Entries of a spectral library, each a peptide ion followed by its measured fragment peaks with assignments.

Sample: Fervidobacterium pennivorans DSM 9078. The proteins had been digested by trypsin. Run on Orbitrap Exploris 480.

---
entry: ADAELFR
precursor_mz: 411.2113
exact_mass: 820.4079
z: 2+
moz: [120.081,129.102,130.086,132.102,133.060,136.076,139.087,141.066,143.118,147.113,159.077,166.086,173.092,173.128,175.119,180.102,183.113,183.150,185.128,185.165,187.071,201.088,201.124,211.108,212.140,213.160,219.111,219.134,225.098,226.536,226.567,229.154,234.145,240.134,246.183,258.107,261.128,265.155,276.102,298.212,305.161,315.173,322.188,338.181,347.229,435.273,445.308,560.312,561.755,564.314,609.262,610.289,635.354,708.325,750.380]
rel: [99,100,24,44,9,88,11,38,16,54,39,29,17,16,59,14,18,10,8,48,33,19,31,13,10,9,10,14,27,26,47,9,22,18,8,10,12,12,15,10,9,14,16,12,17,29,11,17,8,19,34,14,49,13,28]
label: ["F immonium",null,null,null,null,null,null,null,null,null,"a2",null,null,null,"y1",null,null,null,null,null,"b2",null,null,null,null,null,null,null,null,null,null,null,null,null,null,"b3",null,null,null,null,"y2-NH3",null,"y2",null,null,"y3",null,null,null,"y4",null,null,"y5",null,"y6"]
How sure: high, 99%

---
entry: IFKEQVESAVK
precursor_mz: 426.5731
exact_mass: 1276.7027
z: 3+
moz: [120.080,129.102,130.086,133.060,136.075,141.065,147.112,154.049,161.074,173.128,175.118,189.068,201.124,207.112,223.154,226.539,226.571,233.162,235.106,246.180,249.158,251.150,258.144,276.171,278.151,288.202,317.219,346.179,349.187,368.192,375.224,386.203,387.193,393.707,404.248,405.208,406.209,417.244,509.290,509.783,519.289,533.289,545.302,575.341,582.814,594.301,599.307,600.385,604.311,606.324,616.339,622.321,632.357,645.342,663.346,665.345,713.461,737.380,738.391,743.383,756.366,760.415,871.453,889.459]
rel: [53,100,17,15,17,5,35,5,77,5,13,23,4,46,11,14,8,9,9,8,11,10,5,12,14,6,4,5,5,5,4,5,5,6,10,4,27,4,15,8,13,12,8,10,16,4,4,13,6,9,41,5,6,9,94,10,12,5,5,5,5,8,7,32]
label: ["F immonium","y1-H2O","y1-NH3",null,null,null,"y1",null,null,null,null,null,null,null,null,null,null,"a2",null,"y2",null,null,"y5-H2O++",null,null,null,"y3",null,null,"internal-KEQ-H2O",null,"internal-KEQ",null,null,"y4","internal-FKE",null,null,null,null,null,"y5",null,null,"y10++",null,null,null,null,null,null,null,"y6",null,null,null,null,null,null,"y7-NH3",null,"y7","y8-H2O","y8"]
How sure: high, 99%

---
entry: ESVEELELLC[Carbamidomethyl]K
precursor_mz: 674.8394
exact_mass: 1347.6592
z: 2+
moz: [120.081,129.103,130.066,130.087,136.076,147.113,157.134,159.113,171.077,173.129,175.120,181.061,183.149,187.108,189.088,199.072,199.181,200.140,201.124,211.144,217.082,223.156,226.547,227.104,229.119,235.145,241.083,243.135,251.151,252.133,259.093,260.198,263.140,270.147,274.123,280.131,284.139,298.141,304.177,307.144,314.209,354.167,356.221,372.178,420.229,427.184,456.321,483.205,485.261,486.298,501.221,533.315,556.227,644.345,662.356,775.442,886.477,904.484,1011.583,1015.513,1033.526,1046.531,1074.616,1132.597]
rel: [33,80,17,22,32,45,20,18,20,98,14,11,12,14,28,54,17,15,58,12,38,26,27,15,30,15,13,26,30,19,30,16,13,15,15,22,11,44,19,100,11,15,14,16,51,20,16,12,13,38,11,43,12,11,53,57,14,60,15,20,74,12,11,18]
label: [null,"y1-H2O",null,"y1-NH3",null,"y1",null,"internal-SV-CO",null,null,null,null,null,"internal-SV","a2","b2-H2O",null,null,"internal-VE-CO",null,"b2",null,null,null,"internal-VE",null,"internal-EE-H2O","internal-EL",null,null,"internal-EE",null,null,null,"internal-LC[Carbamidomethyl]",null,null,"b3-H2O",null,"y2",null,"internal-EEL-H2O","internal-LEL","internal-EEL","y3","b4-H2O",null,null,"internal-ELEL",null,"internal-EELE","y4","b5-H2O","y5-H2O","y5","y6","y7-H2O","y7",null,"y8-H2O","y8",null,null,"y9"]
How sure: high, 99%